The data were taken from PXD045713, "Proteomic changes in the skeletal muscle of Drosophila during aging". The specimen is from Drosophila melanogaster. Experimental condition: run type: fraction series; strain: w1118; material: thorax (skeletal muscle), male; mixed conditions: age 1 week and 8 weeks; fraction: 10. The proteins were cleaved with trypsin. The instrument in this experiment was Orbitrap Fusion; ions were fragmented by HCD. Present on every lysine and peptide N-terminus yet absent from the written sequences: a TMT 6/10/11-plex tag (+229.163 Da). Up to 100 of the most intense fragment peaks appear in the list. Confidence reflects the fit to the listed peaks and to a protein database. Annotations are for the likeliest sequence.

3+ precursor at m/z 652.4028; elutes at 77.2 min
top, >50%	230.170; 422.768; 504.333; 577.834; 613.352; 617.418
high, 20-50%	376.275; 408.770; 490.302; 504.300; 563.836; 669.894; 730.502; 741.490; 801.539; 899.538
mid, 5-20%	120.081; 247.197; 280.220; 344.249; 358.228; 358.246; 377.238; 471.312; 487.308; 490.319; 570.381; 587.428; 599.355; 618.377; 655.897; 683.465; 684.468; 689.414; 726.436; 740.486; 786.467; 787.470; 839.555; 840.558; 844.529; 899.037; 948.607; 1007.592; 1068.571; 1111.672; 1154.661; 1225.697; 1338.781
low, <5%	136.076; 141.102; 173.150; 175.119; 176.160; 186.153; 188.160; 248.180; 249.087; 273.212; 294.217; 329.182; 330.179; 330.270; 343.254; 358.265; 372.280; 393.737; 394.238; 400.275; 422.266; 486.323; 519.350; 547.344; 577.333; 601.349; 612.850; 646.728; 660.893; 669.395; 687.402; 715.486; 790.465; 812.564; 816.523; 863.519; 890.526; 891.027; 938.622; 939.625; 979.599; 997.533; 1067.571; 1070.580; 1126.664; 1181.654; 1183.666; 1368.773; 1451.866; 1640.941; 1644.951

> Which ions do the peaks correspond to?
376.275 y1+
504.333 y2+
617.418 y3+
730.502 y4+
801.539 y5+
948.607 y6+
1111.672 y7+
1368.773 y9+
587.428 b1+
294.217 b1++
715.486 b2+
358.246 b2++
844.529 b3+
422.768 b3++
1007.592 b4+
504.300 b4++
1154.661 b5+
577.834 b5++
1225.697 b6+
613.352 b6++
1338.781 b7+
669.894 b7++
1451.866 b8+
726.436 b8++
790.465 b9++
358.265 y1-H2O+
486.323 y2-H2O+
487.308 y2-NH3+
660.893 b7-H2O++
979.599 a4+
1126.664 a5+
646.728 precursor-NH3+++
120.081 imm F
136.076 imm Y
230.170 cleaved tag

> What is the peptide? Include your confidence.
1. KQEYFAIIQK (confidence 0.99)
Further peaks fit a co-eluting peptide: QIVLGVVNNPAQNK, charge 3, m/z 651.40; its peaks: b2+ 471.312, y2+ 490.319, b3+ 570.381, y3+ 618.377, b4+ 683.465, y4+ 689.414, b5+ 740.486, y5+ 786.467, b6+ 839.555, b7+ 938.622